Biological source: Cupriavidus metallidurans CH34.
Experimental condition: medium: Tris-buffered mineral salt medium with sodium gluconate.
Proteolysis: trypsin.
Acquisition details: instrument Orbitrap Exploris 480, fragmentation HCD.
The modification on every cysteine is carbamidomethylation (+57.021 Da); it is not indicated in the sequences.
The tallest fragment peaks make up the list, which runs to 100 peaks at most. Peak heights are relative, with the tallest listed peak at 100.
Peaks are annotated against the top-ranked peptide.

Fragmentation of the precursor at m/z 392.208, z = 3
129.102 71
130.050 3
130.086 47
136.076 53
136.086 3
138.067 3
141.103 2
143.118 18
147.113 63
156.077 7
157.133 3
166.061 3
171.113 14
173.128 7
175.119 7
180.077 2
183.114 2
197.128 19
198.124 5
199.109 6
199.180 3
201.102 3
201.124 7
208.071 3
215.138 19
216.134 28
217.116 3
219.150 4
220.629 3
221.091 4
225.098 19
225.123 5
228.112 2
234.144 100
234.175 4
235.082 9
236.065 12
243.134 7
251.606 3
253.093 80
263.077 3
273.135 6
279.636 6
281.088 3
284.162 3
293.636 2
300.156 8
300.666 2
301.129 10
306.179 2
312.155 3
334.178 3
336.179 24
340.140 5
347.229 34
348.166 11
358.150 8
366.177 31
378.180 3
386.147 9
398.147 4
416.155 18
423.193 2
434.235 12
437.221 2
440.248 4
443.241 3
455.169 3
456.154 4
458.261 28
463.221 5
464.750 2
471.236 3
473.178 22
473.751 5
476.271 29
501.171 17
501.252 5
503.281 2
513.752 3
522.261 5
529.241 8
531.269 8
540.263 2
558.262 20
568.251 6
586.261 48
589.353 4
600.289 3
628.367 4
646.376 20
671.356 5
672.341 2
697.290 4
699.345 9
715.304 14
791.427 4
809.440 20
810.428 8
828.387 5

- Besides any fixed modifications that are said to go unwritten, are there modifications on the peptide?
  No, nothing to report.

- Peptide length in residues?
  Peptide length = 10 residues.

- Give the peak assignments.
  147.113: y1 +K, 234.144: y2 +S, 347.229: y3 +L, 476.271: y4 +E, 589.353: y5 +I, 646.376: y6 +G, 809.440: y7 +Y, 473.751: y8(2+) +H, 531.269: y9(2+) +D, 366.177: b3 +LDH, 529.241: b4 +Y, 586.261: b5 +G, 293.636: b5(2+), 699.345: b6 +I, 828.387: b7 +E, 471.236: b8(2+) +L, 129.102: y1-18, 130.086: y1-17, 216.134: y2-18, 217.116: y2-17, 458.261: y4-18, 628.367: y6-18, 791.427: y7-18, 464.750: y8-18(2+), 522.261: y9-18(2+), 348.166: b3-18, 568.251: b5-18, 201.124: a2, 143.118: int GI-28, 171.113: int GI, 215.138: int IE-28, 221.091: int YG, 225.098: int DH-28, 225.123: int IE-18, 243.134: int IE, 253.093: int DH, 273.135: int HY-28, 300.156: int GIE, 301.129: int HY, 334.178: int YGI, 358.150: int HYG, 416.155: int DHY, 463.221: int YGIE, 473.178: int DHYG, 136.076: imm. Y

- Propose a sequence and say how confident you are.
  LDHYGIELSK, almost certain, 99%

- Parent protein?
  Stringent starvation protein A (sspA, Q1LIC7), residues 163 to 172.